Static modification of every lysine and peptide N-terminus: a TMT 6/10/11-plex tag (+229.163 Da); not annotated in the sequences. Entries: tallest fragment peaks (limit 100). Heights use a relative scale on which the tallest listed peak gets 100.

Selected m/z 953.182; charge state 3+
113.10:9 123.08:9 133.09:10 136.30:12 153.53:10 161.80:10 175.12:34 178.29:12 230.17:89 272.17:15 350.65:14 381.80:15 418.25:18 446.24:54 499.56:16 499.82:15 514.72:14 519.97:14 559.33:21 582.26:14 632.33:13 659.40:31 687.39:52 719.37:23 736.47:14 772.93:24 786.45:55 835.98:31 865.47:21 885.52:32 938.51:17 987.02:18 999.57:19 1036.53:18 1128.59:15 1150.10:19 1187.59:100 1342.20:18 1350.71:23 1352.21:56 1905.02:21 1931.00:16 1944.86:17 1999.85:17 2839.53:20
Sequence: SEIQVVNEGGAKPELESQVTER
Estimated confidence: very strong
Modifications: only the fixed ones | Theoretical neutral mass: 2856.5235 Da | Explained intensity: 64% | Bond coverage: 12 of 21 | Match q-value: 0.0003 | Protein: THUMP domain-containing protein 1 (THUMPD1, A0A8C0LVE7)
Assigned peaks: 175.12 y1 | 230.17 tag ion | 418.25 a2 | 446.24 b2 | 559.33 b3 | 632.33 y5 | 659.40 a4 | 687.39 b4 | 719.37 y6 | 772.93 y11++ | 786.45 b5 | 835.98 b12++ | 865.47 y14++ | 885.52 b6 | 987.02 y16++ | 999.57 b7 | 1036.53 y17++ | 1128.59 b8 | 1150.10 y19++ | 1187.59 y10 | 1342.20 b21++

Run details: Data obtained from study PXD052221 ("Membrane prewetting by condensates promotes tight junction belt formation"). Material from Canis lupus familiaris was analysed. Conditions of this sample: strain: MDCK-II. Cleaved with trypsin. Spectrometer: Orbitrap Fusion Lumos.